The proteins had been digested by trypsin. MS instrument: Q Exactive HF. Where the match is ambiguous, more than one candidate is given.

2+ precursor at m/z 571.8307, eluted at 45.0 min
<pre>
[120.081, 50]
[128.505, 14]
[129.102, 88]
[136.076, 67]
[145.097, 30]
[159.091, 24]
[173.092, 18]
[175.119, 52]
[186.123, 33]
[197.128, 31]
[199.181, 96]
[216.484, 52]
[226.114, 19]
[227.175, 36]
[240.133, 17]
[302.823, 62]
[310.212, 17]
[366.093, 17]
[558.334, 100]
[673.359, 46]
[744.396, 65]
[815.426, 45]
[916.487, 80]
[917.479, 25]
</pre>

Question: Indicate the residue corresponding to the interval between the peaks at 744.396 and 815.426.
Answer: The peaks are 71.030 apart, matching alanine (A) with residue mass 71.037.

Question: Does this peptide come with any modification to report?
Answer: Nope.

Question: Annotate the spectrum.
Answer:
145.097,internal-TA-CO
173.092,internal-TA
175.119,y1
199.181,a2
227.175,b2
310.212,b3-H2O
558.334,y5
673.359,y6
744.396,y7
815.426,y8
916.487,y9

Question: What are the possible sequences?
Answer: LLTAADGINVR
Posterior probability: 99%

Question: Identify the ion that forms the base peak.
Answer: At m/z 558.334: y5, corresponding to the last 5 residues (GINVR), charge 1+.